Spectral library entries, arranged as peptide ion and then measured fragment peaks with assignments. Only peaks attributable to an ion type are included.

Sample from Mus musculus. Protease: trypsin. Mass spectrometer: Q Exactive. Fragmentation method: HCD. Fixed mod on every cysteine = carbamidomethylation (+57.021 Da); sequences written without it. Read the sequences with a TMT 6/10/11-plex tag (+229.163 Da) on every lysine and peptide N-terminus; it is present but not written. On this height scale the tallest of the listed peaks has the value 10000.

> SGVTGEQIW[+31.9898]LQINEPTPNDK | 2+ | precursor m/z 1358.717
(376.276 10000) <y1>;
(230.171 7852) <cleaved tag>;
(702.398 6958) <y4>;
(888.464 3057) <b7>;
(473.293 2976) <b3>;
(445.298 2844) <a3>;
(900.499 2690) <y6>;
(374.224 2673) <b2>;
(760.404 2454) <b6>;
(317.203 1749) <b1>;
(574.341 1512) <b4>;
(491.304 1364) <y2>;
(1219.621 1183) <b9>;
(631.362 1178) <b5>;
(732.412 970) <a6>;
(1011.532 930) <y7-H2O>;
(1001.549 804) <b8>;
(1143.584 762) <y8>;
(289.208 634) <a1>;
(860.466 623) <a7>;
(882.488 576) <y6-H2O>;
(346.228 531) <a2>;
(1012.522 528) <y7-NH3>;
(605.348 520) <y3>;
(1460.752 517) <b11>;
(327.130 277) <int PND>;
(803.442 255) <y5>;
(1332.699 248) <b10>;
(187.072 241) <int GE>;
(685.371 231) <y4-NH3>;
(613.350 231) <b5-H2O>;
(212.103 229) <int PN>;
(588.318 224) <y3-NH3>;
(1191.615 221) <y19-H2O++>;
(1367.705 214) <y10-NH3>;
(546.345 197) <a4>;
(242.150 192) <int QI>;
(359.250 184) <y1-NH3>;
(556.330 172) <b4-H2O>;
(460.219 167) <int QIW[+31.9898]>
Probability: 90%